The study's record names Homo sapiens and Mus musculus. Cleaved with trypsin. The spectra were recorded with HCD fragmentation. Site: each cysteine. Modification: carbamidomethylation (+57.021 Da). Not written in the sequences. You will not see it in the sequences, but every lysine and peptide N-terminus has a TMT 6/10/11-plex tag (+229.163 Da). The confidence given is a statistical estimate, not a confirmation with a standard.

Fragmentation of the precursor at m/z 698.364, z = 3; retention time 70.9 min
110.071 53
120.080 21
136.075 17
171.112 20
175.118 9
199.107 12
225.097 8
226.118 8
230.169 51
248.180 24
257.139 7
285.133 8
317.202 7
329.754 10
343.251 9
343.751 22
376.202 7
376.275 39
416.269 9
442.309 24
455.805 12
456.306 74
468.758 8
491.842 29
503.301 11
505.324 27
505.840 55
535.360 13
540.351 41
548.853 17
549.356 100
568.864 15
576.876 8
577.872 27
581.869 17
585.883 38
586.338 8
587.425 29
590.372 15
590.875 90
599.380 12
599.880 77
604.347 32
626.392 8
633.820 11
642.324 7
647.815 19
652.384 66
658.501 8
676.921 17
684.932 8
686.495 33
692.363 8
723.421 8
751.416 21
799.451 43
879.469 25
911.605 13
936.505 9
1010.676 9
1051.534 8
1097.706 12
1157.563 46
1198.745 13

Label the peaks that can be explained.
376.275  y1 +K
652.384  y3 +FE
799.451  y4 +F
936.505  y5 +H
468.758  y5^2
1051.534  y6 +D
317.202  b1 +S
416.269  b2 +V
503.301  b3 +S
604.347  b4 +T
751.416  b5 +F
879.469  b6 +Q
1157.563  b8 +YD
647.815  b9^2 +H
586.338  b4-H2O
723.421  a5
692.363  p-H2O^3
110.071  H immonium
120.080  F immonium
136.075  Y immonium
230.169  intact tag

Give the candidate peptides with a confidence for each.
SVSTFQYDHFFEK (confidence 0.99)